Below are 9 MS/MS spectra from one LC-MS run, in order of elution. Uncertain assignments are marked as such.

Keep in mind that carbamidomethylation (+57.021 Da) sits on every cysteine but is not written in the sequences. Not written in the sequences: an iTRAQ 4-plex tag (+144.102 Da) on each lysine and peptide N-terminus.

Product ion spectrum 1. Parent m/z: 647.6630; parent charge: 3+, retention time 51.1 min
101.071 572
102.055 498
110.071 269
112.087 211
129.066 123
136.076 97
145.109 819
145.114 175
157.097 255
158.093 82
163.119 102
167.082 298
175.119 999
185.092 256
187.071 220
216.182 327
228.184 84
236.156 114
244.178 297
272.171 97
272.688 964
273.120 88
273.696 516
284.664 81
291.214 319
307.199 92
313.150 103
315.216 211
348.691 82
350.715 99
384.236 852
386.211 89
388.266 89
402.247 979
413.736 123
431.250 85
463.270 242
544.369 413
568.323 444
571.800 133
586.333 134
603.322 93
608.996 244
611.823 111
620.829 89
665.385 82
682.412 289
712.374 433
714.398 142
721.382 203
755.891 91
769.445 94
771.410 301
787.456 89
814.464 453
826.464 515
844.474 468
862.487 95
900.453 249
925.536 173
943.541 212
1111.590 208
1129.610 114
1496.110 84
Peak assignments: {"y1": 175.119, "b3": 402.247, "y3^2+": 272.688, "b3-18": 384.236, "whole tag": 145.109, "imm Q": 101.071, "y7-98": 844.474, "b5-18": 568.323, "y3": 544.369, "a1": 216.182, "b7": 771.410, "SP-18 internal": 167.082, "b1": 244.178, "SP internal": 185.092, "VG internal": 157.097, "b8": 900.453, "GQ[Deamidated] internal": 187.071, "y8-98": 943.541, "imm R-17": 112.087, "b2": 315.216, "y13-98^2+": 721.382, "b6": 714.398, "b5": 586.333, "y10-98": 1129.610, "PSQ internal": 313.150, "y5-98^2+": 350.715, "y4-18^2+": 307.199, "y6-98": 787.456, "SQG internal": 273.120, "y1-17": 158.093}
Candidates:
#1 VASPSQGQ[Deamidated]VGSS[Phospho]SPKR	0.75
#2 VASPSQGQVGSSS[Phospho]PKR selected as M+1	0.15
Source protein: Plakophilin-4 (Pkp4, Q68FH0)

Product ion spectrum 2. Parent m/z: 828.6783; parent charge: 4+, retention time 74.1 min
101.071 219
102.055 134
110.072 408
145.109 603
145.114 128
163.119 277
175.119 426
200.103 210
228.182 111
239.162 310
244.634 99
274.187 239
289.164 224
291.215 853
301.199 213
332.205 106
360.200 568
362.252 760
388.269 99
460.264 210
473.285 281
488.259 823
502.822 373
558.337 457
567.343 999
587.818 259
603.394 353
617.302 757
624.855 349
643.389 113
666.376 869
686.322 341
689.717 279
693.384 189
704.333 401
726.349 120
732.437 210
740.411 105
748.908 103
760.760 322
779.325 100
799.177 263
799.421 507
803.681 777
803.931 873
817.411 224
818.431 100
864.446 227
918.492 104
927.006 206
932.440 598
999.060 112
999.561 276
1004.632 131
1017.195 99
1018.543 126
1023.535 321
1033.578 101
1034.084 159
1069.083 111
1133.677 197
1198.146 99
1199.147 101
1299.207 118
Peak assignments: {"y7^2+": 567.343, "p-98^4+ isotope": 803.931, "y13^3+": 666.376, "y1": 291.215, "b4": 488.259, "p-98^4+": 803.681, "y2": 362.252, "b5": 617.302, "whole tag": 145.109, "b8": 932.440, "b3": 360.200, "y7-18^2+": 558.337, "imm H": 110.072, "b6": 704.333, "y6^2+": 502.822, "y4": 603.394, "y8^2+": 624.855, "b6-18": 686.322, "y3-17": 473.285, "y13^2+ isotope": 999.561, "y1-17": 274.187, "PKNQHD internal": 864.446, "b2": 289.164, "b7": 817.411, "imm Q": 101.071, "a4": 460.264, "AQ internal": 200.103, "y5": 732.437, "y7": 1133.677, "y9^2+": 693.384, "y14-98^2+ isotope": 1034.084, "imm E": 102.055, "y6": 1004.632, "b17^3+": 726.349, "KELQ internal": 643.389, "y13^2+": 999.060, "a3": 332.205, "y10-17^2+": 748.908, "y14-98^2+": 1033.578, "y17-98^2+": 1198.146}
Candidates:
#1 GSAQESLDTIS[Phospho]PKNQHDEKELQAK selected as M+2	0.90
#2 GSAQESLDT[Phospho]ISPKNQHDEKELQAK selected as M+2	0.05
The site of the modification is ambiguous.
Modified residues: phosphorylation on S11
Elemental formula: C126[13C]12H230N37[15N]4O50P
Monoisotopic mass: 3308.6737 Da
Share of listed intensity explained: 76%
Source protein: Microtubule-associated protein 2 (Map2, P20357)

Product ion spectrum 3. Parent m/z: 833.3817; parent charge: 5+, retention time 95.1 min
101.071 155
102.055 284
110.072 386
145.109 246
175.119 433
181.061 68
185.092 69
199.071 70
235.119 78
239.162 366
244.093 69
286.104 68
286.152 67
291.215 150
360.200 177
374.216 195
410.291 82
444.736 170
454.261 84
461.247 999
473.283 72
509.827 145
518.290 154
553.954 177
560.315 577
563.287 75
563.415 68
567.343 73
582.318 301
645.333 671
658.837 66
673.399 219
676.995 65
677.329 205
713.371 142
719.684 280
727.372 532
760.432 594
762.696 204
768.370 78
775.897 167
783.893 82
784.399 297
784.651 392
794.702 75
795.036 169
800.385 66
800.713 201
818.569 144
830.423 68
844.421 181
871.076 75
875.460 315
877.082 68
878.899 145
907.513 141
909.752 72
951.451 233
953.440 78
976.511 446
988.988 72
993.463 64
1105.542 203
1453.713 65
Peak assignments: {"y4": 461.247, "b6": 645.333, "y7": 760.432, "y5": 560.315, "b13^2+": 727.372, "y9": 976.511, "y1": 175.119, "imm H": 110.072, "y8": 875.460, "imm E": 102.055, "whole tag": 145.109, "y6": 673.399, "y10": 1105.542, "y3": 374.216, "b15^2+": 844.421, "b3": 360.200, "b8^2+": 444.736, "b14^2+": 775.897, "imm Q": 101.071, "HP internal": 235.119, "b15^3+": 563.287, "b4": 473.283, "EN internal": 244.093, "PS internal": 185.092, "y2-17": 286.152, "b12^2+": 658.837}
Candidates:
#1 TGGIGDSRPPSFHPHAS[Phospho]GGSQENLDNDTETDSLVSAQR selected as M+2	0.30
#2 TGGIGDSRPPSFHPHASGGSQENLDNDT[Phospho]ETDSLVSAQR selected as M+2	0.30
#3 TGGIGDSRPPSFHPHASGGS[Phospho]QENLDNDTETDSLVSAQR selected as M+2	0.25
The site of the modification is ambiguous.

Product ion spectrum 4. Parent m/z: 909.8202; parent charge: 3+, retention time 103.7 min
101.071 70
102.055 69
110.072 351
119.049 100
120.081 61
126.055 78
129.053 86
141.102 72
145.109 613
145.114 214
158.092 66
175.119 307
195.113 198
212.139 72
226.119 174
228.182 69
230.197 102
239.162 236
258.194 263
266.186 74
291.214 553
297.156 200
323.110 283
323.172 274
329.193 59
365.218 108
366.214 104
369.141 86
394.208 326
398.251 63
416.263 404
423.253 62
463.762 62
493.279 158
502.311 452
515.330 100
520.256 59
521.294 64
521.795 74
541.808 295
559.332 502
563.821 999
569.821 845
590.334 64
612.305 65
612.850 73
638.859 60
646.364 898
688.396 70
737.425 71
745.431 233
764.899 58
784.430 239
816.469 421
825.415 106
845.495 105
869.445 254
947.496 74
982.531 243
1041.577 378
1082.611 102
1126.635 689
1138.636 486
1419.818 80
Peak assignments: {"b10-98^2+": 563.821, "y5": 646.364, "y10^2+": 569.821, "b10-98": 1126.635, "whole tag": 145.109, "y1": 291.214, "y4": 559.332, "y10": 1138.636, "y3": 502.311, "y7": 816.469, "b3": 416.263, "y9": 1041.577, "APPQ internal": 394.208, "PPQ internal": 323.172, "b1": 258.194, "y6": 745.431, "PQA internal": 297.156, "PP internal": 195.113, "PQ internal": 226.119, "PPQAV internal": 493.279, "PPVA internal": 365.218, "b7": 845.495, "a1": 230.197, "b4": 515.330, "b13-98": 1419.818, "y9^2+ isotope": 521.795, "imm Q": 101.071, "y9^2+": 521.294, "PVAPPQ internal": 590.334, "b3-18": 398.251, "b7^2+": 423.253, "y8-18^2+": 463.762}
Candidates:
#1 LSAVSSRPTT[Phospho]PPVAPPQAVSGPNK selected as M+1	0.80
#2 LSAVSSRPT[Phospho]TPPVAPPQAVSGPNK selected as M+1	0.20
The site of the modification is ambiguous.
Source protein: Transcription initiation factor TFIID subunit 9B (Taf9b, Q6NZA9)

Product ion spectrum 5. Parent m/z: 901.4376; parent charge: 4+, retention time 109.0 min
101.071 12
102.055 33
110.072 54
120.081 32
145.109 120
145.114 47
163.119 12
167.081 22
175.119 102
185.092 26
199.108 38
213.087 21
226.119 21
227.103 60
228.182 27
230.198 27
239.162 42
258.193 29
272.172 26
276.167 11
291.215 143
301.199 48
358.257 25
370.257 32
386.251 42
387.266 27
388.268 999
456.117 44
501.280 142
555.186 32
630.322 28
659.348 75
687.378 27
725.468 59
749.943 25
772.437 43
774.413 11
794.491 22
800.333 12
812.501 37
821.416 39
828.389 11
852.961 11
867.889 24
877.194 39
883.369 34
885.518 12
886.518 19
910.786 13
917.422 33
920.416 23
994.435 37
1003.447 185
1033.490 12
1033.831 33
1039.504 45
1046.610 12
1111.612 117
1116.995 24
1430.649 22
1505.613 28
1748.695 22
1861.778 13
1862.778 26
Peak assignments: {"y2": 388.268, "b18-98^2+": 1003.447, "y1": 291.215, "b4": 501.280, "whole tag": 145.109, "PE internal": 227.103, "PEIIK internal": 725.468, "b3": 386.251, "PE-28 internal": 199.108, "PEIIKS internal": 812.501, "b26^3+": 1033.831, "imm E": 102.055, "b16-98^2+": 917.422, "imm F": 120.081, "y2-18": 370.257, "b1": 258.193, "b5": 630.322, "y5": 687.378, "a1": 230.198, "SP internal": 185.092, "y11^2+": 749.943, "a3": 358.257, "b15-98^2+": 867.889, "SP-18 internal": 167.081, "DP internal": 213.087, "y7": 1046.610, "y6": 774.413, "b7-98": 828.389}
Candidates:
#1 LGADES[Phospho]EEEGRSFSNVGDPEIIKSPSDPK selected as M+1	0.50
#2 LGADESEEEGRS[Phospho]FSNVGDPEIIKSPSDPK selected as M+1	0.25
#3 LGADESEEEGRSFS[Phospho]NVGDPEIIKSPSDPK selected as M+1	0.20
The site of the modification is ambiguous.
Source protein: Nardilysin (Nrdc, Q8BHG1)

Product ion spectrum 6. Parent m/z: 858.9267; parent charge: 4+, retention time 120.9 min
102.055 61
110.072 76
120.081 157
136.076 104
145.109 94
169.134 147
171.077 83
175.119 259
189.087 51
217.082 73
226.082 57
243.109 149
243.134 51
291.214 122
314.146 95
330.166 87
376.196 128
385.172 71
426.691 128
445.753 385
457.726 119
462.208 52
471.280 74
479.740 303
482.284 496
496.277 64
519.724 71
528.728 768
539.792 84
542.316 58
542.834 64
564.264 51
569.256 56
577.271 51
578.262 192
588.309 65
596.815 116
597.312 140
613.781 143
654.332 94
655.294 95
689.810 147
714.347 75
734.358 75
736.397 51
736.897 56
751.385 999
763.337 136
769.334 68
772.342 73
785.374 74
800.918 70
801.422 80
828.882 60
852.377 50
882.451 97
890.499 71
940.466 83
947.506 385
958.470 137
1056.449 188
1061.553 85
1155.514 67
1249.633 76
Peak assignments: {"y7": 751.385, "b8^2+": 528.728, "y4": 482.284, "y9": 947.506, "b8-98^2+": 479.740, "y1": 175.119, "b9^2+": 578.262, "b8": 1056.449, "NQ internal": 243.109, "b10^2+": 613.781, "y5": 597.312, "b8-98": 958.470, "b13-18^2+": 763.337, "y7^2+": 376.196, "b6-18^2+": 426.691, "b11-18^2+": 655.294, "NQA internal": 314.146, "y6": 654.332, "whole tag": 145.109, "SEL internal": 330.166, "y10": 1061.553, "TS-18 internal": 171.077, "imm H": 110.072, "y12": 1249.633, "y7-17": 734.358, "b3-98": 471.280, "b13^2+": 772.342, "SE internal": 217.082, "b8-18^2+": 519.724, "b5^2+": 385.172, "b5": 769.334, "b9": 1155.514, "imm E": 102.055, "b14^2+": 828.882, "b4-98": 542.316, "b3": 569.256, "b7-18^2+": 462.208, "EL internal": 243.134, "TS internal": 189.087, "PGDGLH internal": 577.271, "b6-18": 852.377}
Candidates:
#1 RTS[Phospho]AETADVATSELLVNQASTNPVPGDGLHR selected as M+2	0.55
#2 RT[Phospho]SAETADVATSELLVNQASTNPVPGDGLHR selected as M+2	0.40
The site of the modification is ambiguous.
Source protein: Target of EGR1 protein 1 (Toe1, Q9D2E2)

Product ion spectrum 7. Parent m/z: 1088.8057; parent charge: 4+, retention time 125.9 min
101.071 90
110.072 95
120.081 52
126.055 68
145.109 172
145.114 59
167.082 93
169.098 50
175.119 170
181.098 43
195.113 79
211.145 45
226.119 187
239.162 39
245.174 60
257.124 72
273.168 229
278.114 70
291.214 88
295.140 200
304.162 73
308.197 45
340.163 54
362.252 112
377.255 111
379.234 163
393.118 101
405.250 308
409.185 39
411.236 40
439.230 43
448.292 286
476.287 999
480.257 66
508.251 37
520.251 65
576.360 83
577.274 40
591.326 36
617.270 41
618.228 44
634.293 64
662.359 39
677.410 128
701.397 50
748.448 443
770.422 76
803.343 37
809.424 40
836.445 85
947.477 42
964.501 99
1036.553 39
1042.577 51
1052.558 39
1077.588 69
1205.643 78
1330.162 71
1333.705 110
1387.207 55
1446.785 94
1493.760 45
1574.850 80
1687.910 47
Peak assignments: {"PPPLA internal": 476.287, "b6": 748.448, "PPPL internal": 405.250, "b1": 273.168, "whole tag": 145.109, "y1": 175.119, "PPLA internal": 379.234, "b5": 677.410, "y9": 1333.705, "PQS[Phospho] internal": 393.118, "y6": 964.501, "y10": 1446.785, "imm Q": 101.071, "y5": 836.445, "y3": 576.360, "y11": 1574.850, "y8": 1205.643, "y2": 304.162, "y22^2+": 1330.162, "y7": 1077.588, "a1": 245.174, "PQGG internal": 340.163, "b9-98": 1042.577, "y12": 1687.910, "PPL internal": 308.197, "PQS[Phospho]PQ internal": 618.228, "PQGGV internal": 439.230, "y6-17": 947.477, "y15^2+": 1036.553}
Candidates:
#1 QPPPLAPQS[Phospho]PQGGVLGGGSSNQQQQIQLQQLQMEKER selected as M+2	0.45
#2 QPPPLAPQS[Phospho]PQGGVLGGGSSN[Deamidated]QQQQIQLQQLQMEKER selected as M+1	0.25
#3 QPPPLAPQS[Phospho]PQGGVLGGGSSNQ[Deamidated]QQQIQLQQLQMEKER selected as M+1	0.05
Deamidation and a 13C precursor both add about 1 Da.

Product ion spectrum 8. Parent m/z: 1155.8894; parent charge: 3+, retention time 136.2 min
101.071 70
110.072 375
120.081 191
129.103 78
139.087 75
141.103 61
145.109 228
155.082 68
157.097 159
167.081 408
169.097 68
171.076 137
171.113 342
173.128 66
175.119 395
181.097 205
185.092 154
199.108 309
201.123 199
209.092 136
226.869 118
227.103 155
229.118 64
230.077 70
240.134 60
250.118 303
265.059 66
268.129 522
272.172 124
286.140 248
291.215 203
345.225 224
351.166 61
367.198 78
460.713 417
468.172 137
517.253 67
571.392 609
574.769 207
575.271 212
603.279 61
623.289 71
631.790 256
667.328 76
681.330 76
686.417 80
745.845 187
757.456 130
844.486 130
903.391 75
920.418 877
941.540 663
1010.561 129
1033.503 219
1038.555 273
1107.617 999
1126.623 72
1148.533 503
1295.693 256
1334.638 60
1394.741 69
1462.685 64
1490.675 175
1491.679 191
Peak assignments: {"y11-18": 1107.617, "b7": 920.418, "y9": 941.540, "y5": 571.392, "b9": 1148.533, "b7^2+": 460.713, "PS-18 internal": 167.081, "y1": 175.119, "LG internal": 171.113, "TP internal": 199.108, "y13-18": 1295.693, "b11^2+": 631.790, "IN[Deamidated]G internal": 286.140, "whole tag": 145.109, "y3": 345.225, "b8": 1033.503, "b9^2+ isotope": 575.271, "b9^2+": 574.769, "TP-18 internal": 181.097, "TV internal": 201.123, "b13 isotope": 1491.679, "b13^2+": 745.845, "b13": 1490.675, "GV internal": 157.097, "EP internal": 227.103, "PS internal": 185.092, "EP-18 internal": 209.092, "y7": 757.456, "y8": 844.486, "y10-18": 1010.561, "y6": 686.417, "GV-28 internal": 129.103, "b12^2+": 681.330, "b7-17": 903.391, "ND internal": 230.077, "b8^2+": 517.253, "TV-28 internal": 173.128, "DI internal": 229.118, "a13": 1462.685, "b10^2+": 603.279}
Candidates:
#1 RDTSSNDIN[Deamidated]GGVEPT[Phospho]PSTVSTPSPSADLLGLR	0.90
Modified residues: deamidation on N9 and phosphorylation on T15
Elemental formula: C138[13C]3H234N40[15N]O58P
Monoisotopic mass: 3464.6430 Da
Share of listed intensity explained: 75%
Source protein: AP-2 complex subunit alpha-1 (Ap2a1, P17426)

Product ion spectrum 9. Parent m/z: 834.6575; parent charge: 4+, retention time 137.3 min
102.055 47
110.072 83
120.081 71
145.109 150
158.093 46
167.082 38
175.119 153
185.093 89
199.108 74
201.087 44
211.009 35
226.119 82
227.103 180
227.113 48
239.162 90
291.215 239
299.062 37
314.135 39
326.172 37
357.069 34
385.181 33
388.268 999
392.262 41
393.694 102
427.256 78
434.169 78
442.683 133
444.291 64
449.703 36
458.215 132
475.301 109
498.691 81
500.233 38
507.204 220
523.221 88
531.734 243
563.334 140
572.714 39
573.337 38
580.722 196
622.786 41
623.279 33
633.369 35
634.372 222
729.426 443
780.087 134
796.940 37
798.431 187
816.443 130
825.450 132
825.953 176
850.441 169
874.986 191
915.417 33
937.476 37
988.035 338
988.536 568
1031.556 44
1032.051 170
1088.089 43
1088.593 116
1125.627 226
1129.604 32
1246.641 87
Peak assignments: {"y19^2+ isotope": 988.536, "y7": 729.426, "y19^2+": 988.035, "b8-98^2+": 531.734, "y11": 1125.627, "b7^2+": 507.204, "b8^2+": 580.722, "y17^2+": 874.986, "y16^2+ isotope": 825.953, "y20^2+ isotope": 1032.051, "y1": 175.119, "whole tag": 145.109, "b6^2+": 442.683, "b7-98^2+": 458.215, "y16^2+": 825.450, "y16-18^2+": 816.443, "y21^2+ isotope": 1088.593, "b6-98^2+": 393.694, "b7-17^2+": 498.691, "b6-17^2+": 434.169, "b3-98": 427.256, "y4": 444.291, "imm E": 102.055, "y1-17": 158.093, "y20^2+": 1031.556, "y21^2+": 1088.089, "SPE internal": 314.135, "y5": 573.337, "PEV internal": 326.172, "y15^2+": 796.940, "y26^3+": 937.476, "b7-98": 915.417}
Candidates:
#1 RGS[Phospho]MNNEM[Oxidation]LSPEVGPVRDPLADGVEVLGR selected as M+1	0.99
Modified residues: phosphorylation on S3 and oxidation on M8
Elemental formula: C133[13C]3H229N41[15N]O49PS2
Monoisotopic mass: 3333.5969 Da
Share of listed intensity explained: 56%
Source protein: Membrane-associated phosphatidylinositol transfer protein 1 (Pitpnm1, O35954)

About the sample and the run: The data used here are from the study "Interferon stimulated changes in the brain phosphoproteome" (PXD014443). Source species: Mus musculus. Experimental condition: material: primary astrocytes; extract: singly phosphorylated peptides; fraction: 2. Proteolysis: trypsin. The experiment used Q Exactive as its mass spectrometer.